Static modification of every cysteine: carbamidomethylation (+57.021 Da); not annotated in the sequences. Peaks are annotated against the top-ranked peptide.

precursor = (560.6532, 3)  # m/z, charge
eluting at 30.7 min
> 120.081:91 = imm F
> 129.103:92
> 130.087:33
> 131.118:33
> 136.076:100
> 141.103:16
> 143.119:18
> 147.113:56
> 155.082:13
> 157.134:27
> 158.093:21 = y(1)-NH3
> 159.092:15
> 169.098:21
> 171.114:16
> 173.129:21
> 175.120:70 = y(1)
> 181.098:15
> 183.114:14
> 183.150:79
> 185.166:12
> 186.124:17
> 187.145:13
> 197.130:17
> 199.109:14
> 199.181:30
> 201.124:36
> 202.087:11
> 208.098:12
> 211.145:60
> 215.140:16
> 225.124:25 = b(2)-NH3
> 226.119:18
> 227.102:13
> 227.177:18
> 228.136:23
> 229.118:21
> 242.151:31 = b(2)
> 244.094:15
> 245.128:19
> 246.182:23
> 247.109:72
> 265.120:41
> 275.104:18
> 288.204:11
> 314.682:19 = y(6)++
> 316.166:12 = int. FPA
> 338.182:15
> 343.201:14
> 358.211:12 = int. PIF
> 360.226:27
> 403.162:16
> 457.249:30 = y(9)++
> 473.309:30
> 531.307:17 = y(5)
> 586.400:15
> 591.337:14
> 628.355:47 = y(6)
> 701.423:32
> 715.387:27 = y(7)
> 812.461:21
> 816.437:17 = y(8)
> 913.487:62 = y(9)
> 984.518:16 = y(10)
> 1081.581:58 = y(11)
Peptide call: LQPIFPAPTSPGGNKR
Match confidence: very strong, 99%
Mods: none; Error: +13.2 ppm; Explained intensity: 30%; Backbone bonds with an ion: 9 of 15; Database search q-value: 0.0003; Organism: Cavia porcellus

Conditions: Organisms in this study: Rattus norvegicus and Cavia porcellus. Sample conditions: run type: fraction series; material: cochlea (whole tissue); health: healthy; extract: SDS-PAGE in-gel trypsin digest; fraction: gel slice 2. Proteolytic enzyme: trypsin. Spectra were recorded on Q Exactive using HCD fragmentation.